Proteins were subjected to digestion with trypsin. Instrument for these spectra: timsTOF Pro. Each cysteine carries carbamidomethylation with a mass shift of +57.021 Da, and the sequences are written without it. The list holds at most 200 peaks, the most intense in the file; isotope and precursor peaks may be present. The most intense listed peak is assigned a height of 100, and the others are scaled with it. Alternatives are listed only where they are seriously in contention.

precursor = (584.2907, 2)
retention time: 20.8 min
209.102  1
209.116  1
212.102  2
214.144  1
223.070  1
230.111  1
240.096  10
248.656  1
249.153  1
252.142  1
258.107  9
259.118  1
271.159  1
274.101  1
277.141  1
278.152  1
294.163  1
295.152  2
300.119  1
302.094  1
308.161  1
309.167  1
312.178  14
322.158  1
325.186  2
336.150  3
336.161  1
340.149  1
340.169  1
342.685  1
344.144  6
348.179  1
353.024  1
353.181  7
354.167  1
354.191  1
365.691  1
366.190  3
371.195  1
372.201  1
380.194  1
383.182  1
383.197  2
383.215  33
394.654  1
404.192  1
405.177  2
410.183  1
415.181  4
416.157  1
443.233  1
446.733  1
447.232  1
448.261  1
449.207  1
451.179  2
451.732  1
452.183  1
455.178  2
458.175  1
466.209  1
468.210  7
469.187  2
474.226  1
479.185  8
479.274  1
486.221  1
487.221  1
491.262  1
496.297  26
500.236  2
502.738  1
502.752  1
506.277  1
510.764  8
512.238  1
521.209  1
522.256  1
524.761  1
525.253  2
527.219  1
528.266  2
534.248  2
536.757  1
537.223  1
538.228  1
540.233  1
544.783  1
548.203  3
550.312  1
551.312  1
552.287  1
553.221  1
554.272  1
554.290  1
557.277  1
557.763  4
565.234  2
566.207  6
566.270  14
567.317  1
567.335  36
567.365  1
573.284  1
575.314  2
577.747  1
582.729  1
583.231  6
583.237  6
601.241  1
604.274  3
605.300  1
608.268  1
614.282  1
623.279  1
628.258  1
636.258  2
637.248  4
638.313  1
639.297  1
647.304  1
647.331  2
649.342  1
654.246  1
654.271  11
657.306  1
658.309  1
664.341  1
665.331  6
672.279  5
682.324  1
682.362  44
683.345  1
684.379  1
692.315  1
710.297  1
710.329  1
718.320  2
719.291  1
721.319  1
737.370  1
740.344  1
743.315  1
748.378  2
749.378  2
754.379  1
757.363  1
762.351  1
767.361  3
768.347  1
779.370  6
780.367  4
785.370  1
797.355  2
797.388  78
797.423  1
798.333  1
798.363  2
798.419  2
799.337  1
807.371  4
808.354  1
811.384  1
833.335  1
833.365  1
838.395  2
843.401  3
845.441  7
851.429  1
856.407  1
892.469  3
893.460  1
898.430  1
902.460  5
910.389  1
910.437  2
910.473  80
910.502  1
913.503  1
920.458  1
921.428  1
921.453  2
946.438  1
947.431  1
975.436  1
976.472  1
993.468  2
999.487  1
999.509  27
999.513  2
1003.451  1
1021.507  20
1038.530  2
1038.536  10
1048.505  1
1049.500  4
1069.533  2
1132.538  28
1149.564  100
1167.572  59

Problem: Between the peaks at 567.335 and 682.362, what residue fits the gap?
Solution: Gap: 115.027 | Match: aspartate (D) | Residue mass: 115.027

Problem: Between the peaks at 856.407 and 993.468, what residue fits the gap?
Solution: The residue mass of histidine (H) is 137.059, which matches the gap of 137.061.

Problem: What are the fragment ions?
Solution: y8+ at 910.473 | y7+ at 797.388 | parent+ at 1167.572 | y6+ at 682.362 | y5+ at 567.335 | y3+ at 383.215 | y4+ at 496.297 | y9-NH3+ at 1021.507 | y2+ at 312.178 | b6-H2O+ at 654.271 | b2-H2O+ at 240.096 | b2+ at 258.107 | y9-H2O++ at 510.764 | b4-H2O+ at 468.210 | b3-H2O+ at 353.181 | y6-NH3+ at 665.331 | y7-H2O+ at 779.370 | int. LDD at 344.144 | b6+ at 672.279 | y7-H2O+ isotope at 780.367 | int. LDDA at 415.181 | b7-H2O+ at 767.361 | y3-NH3+ at 366.190 | y8-H2O+ at 892.469 | y9+ at 1038.530 | b8-H2O+ at 838.395 | b4-NH3+ at 469.187 | y2-NH3+ at 295.152 | b9+ at 993.468 | b4+ at 486.221 | b3+ at 371.195 | b7-NH3+ at 768.347 | y8-NH3++ at 447.232 | y8-NH3+ at 893.460 | b5+ at 601.241 | b7+ at 785.370 | y8-H2O++ at 446.733 | y6-H2O+ at 664.341 | b9-H2O+ at 975.436 | y4-NH3+ at 479.274 | y5-NH3+ at 550.312 | a2+ at 230.111 | int. AH at 209.102 | b3-NH3+ at 354.167 | b8+ at 856.407

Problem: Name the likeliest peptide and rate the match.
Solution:
1. EQLDDALAHR: almost certain

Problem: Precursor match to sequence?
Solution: Calculated m/z: 584.2913; error: -1.0 ppm.

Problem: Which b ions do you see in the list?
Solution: b2, b3, b4, b5, b6, b7, b8 and b9.

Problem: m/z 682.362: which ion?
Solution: The ion at m/z 682.362 is y6+, corresponding to the last 6 residues (DALAHR), charge 1+.